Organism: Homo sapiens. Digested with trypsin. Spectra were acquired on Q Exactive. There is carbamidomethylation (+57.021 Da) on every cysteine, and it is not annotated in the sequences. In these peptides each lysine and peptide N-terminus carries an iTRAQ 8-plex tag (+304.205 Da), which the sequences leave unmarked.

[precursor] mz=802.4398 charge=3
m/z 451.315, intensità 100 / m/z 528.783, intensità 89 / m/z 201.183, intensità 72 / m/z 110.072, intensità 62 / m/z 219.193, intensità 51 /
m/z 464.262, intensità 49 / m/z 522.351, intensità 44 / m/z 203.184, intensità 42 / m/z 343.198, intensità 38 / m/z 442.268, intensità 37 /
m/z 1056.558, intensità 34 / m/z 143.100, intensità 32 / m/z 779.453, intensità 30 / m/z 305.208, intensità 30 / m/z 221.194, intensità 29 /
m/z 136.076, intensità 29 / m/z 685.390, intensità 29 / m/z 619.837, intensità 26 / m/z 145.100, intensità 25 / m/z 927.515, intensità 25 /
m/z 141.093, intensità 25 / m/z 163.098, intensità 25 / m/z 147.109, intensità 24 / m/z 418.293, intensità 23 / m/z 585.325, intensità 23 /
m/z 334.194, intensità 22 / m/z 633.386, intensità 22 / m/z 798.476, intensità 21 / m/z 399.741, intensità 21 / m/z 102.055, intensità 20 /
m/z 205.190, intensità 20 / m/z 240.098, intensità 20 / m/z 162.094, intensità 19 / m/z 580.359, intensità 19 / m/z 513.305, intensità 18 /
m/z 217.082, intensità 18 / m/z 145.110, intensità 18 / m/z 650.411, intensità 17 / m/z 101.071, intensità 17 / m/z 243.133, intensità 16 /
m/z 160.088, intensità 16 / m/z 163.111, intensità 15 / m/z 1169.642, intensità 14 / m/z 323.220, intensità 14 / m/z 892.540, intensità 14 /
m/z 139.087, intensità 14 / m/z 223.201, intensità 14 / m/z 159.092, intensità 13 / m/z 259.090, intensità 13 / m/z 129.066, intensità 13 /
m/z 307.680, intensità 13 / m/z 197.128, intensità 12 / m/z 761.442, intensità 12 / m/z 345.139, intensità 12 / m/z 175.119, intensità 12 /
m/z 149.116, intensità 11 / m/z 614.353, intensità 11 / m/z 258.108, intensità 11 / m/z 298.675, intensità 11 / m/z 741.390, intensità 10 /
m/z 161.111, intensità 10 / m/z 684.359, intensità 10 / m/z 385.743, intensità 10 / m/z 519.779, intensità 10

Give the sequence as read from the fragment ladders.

Charge 3+ and m/z 802.4398 put the neutral mass of the precursor at 2404.298 Da.

y series, reading in from the C-terminus, initial value water plus a proton (19.018):
y1 451.315: +432.297 = K(+304.21)
y2 522.351: +71.036 = A
y3 650.411: +128.060 = Q
y4 779.453: +129.042 = E
y5 892.540: +113.087 = L/I
Intact peptide (MH+) less the final y ion: 1512.76 = an open gap

b ions: N-terminus first, starting mass one proton (1.007):
b1 442.268: +441.261 = H with the terminal +304.21
b2 513.305: +71.037 = A
b3 614.353: +101.048 = T
b4 685.390: +71.037 = A
b5 798.476: +113.086 = L/I
b6 927.515: +129.039 = E
b7 1056.558: +129.043 = E
b8 1169.642: +113.084 = L/I

b 1169.642 plus y 892.540 differs from the neutral mass plus two protons by 344.13 = an open gap

These singly charged ions give only part of the sequence: HATALEEL<344.13>LEQAK. Any L could be I.

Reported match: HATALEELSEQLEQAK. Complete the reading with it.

344.13 Da is SEQ, whose residues add up to 344.133.
Calculated mass 2404.306 Da; observed 2404.298 Da.

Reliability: 99%
Peaks accounted for: y1 at 451.315, y2 at 522.351, y3 at 650.411, y4 at 779.453, y5 at 892.540, b1 at 442.268, b2 at 513.305, b3 at 614.353, b3++ at 307.680, b4 at 685.390, b4++ at 343.198, b5 at 798.476, b5++ at 399.741, b6 at 927.515, b6++ at 464.262, b7 at 1056.558, b7++ at 528.783, b8 at 1169.642, b8++ at 585.325, y3-NH3 at 633.386, y4-H2O at 761.442, b3-H2O++ at 298.675, b4-H2O++ at 334.194, b7-H2O++ at 519.779, b9-H2O++ at 619.837, b10-H2O++ at 684.359, internal SE at 217.082, internal EQ-H2O at 240.098, internal LE at 243.133, internal EQ at 258.108, internal EE at 259.090, internal SEQ at 345.139, imm. Q at 101.071, imm. E at 102.055, imm. H at 110.072, cleaved tag at 305.208